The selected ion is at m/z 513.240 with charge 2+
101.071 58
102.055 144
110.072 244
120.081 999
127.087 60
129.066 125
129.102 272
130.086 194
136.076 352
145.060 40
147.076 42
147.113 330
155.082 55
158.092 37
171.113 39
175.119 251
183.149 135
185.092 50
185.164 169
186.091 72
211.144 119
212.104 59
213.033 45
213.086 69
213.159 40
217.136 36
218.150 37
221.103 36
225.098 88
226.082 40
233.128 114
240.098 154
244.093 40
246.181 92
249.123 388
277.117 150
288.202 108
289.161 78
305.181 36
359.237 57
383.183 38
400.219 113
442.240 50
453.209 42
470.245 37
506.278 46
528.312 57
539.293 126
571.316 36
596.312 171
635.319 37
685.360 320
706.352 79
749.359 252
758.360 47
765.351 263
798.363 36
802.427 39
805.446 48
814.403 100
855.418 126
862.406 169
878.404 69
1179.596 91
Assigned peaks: [(175.12, "y(1)"), (288.20, "y(2)"), (359.24, "y(3)"), (506.28, "y(4)"), (635.32, "y(5)"), (749.36, "y(6)"), (878.40, "y(7)"), (277.12, "b(2)"), (158.09, "y(1)-NH3"), (571.32, "y(5)-CH4SO"), (685.36, "y(6)-CH4SO"), (814.40, "y(7)-CH4SO"), (249.12, "a(2)"), (102.06, "E immonium"), (120.08, "F immonium")]
Proposed sequence: FENEM(ox)AIR, very high
Calculated mass: 1024.4648 Da; Explained intensity: 38%; Cleavages seen: 7 of 7; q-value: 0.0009; Organism: Danio rerio; Neutral mass: 1024.465 Da

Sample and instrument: This one is from Danio rerio. Conditions of this sample: material: larval heads. Proteins were proteolysed with trypsin. Acquisition was done on Q Exactive. The peak lists were processed by MaxQuant, which moves fragments of known charge to their 1+ m/z.